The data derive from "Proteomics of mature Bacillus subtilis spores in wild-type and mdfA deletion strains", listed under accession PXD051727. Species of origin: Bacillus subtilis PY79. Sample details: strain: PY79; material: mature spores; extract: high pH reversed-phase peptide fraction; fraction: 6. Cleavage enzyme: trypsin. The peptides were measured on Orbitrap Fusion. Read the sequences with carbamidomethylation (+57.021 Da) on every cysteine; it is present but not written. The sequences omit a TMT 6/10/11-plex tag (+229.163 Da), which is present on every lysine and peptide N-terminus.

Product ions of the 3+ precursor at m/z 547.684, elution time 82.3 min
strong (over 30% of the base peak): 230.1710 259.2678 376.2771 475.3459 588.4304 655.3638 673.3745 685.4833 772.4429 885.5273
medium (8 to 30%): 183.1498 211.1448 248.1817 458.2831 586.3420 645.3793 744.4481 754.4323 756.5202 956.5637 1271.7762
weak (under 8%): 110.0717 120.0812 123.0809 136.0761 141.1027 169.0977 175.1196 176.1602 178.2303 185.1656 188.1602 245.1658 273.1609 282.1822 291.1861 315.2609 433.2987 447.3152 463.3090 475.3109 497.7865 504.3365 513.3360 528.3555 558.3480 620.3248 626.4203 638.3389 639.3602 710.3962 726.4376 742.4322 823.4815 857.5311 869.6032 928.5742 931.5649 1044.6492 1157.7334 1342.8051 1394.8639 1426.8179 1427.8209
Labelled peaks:
376.28: y1
475.35: y2
588.43: y3
685.48: y4
756.52: y5
869.60: y6
528.36: y8(2+)
458.28: b2
586.34: b3
673.37: b4
772.44: b5
885.53: b6
956.56: b7
655.36: b4-H2O
754.43: b5-H2O
315.26: a1
558.35: a3
645.38: a4
744.45: a5
857.53: a6
928.57: a7
141.10: int(AP-CO)
169.10: int(AP)
183.15: int(PL-CO)
211.14: int(PL)
282.18: int(LAP)
230.17: cleaved tag
Interpretation: IDQSVLAPLVK (high, 99%)
Modifications: only the fixed ones
Chemical formula: C70[13C]8H135N15[15N]2O20
Theoretical neutral mass: 1640.0278 Da
Matched intensity: 78%
Bonds covered: 9 of 10
Protein: Inositol-1-monophosphatase (suhB, Q45499)
Taxon: Bacillus subtilis
Precursor neutral mass: 1640.030 Da